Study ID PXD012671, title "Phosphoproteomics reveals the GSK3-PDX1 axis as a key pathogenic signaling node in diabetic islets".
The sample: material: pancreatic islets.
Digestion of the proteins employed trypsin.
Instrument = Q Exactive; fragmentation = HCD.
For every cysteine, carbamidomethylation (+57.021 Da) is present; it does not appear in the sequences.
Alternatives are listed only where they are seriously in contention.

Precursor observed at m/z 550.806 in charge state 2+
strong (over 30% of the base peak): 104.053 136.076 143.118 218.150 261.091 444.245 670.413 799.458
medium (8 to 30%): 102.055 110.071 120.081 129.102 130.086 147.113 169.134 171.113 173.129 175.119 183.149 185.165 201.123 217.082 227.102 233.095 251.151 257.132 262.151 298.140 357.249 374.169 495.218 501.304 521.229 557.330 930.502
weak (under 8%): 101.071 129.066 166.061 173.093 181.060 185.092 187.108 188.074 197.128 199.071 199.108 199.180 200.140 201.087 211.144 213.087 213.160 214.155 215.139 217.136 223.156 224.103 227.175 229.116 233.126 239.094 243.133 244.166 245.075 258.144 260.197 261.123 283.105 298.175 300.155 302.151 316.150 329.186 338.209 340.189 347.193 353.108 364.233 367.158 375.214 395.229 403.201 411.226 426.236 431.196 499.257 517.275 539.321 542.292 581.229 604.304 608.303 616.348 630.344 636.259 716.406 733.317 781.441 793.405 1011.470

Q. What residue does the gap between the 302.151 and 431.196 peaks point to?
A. The interval measures 129.045 and matches glutamate (E), residue mass 129.043.

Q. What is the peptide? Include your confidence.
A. GLMELLPEAK, probability 0.99

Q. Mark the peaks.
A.
  102.06 immonium E
  104.05 immonium M
  129.10 y1-H2O
  130.09 y1-NH3
  143.12 a2
  147.11 y1
  171.11 b2
  173.09 EA-CO internal
  183.15 LP-CO internal
  199.11 PE-CO internal
  199.18 LL-CO internal
  200.14 y2-H2O
  201.09 EA internal
  201.12 y2-NH3
  211.14 LP internal
  215.14 EL-CO internal
  218.15 y2
  227.10 PE internal
  227.18 LL internal
  233.10 ME-CO internal
  243.13 EL internal
  261.09 ME internal
  298.14 PEA internal
  302.15 b3
  329.19 y3-H2O
  340.19 LPE internal
  347.19 y3
  403.20 a4
  411.23 LPEA internal
  426.24 y4-H2O
  431.20 b4
  444.25 y4
  539.32 y5-H2O
  542.29 parent-NH3++
  557.33 y5
  670.41 y6
  781.44 y7-H2O
  799.46 y7
  930.50 y8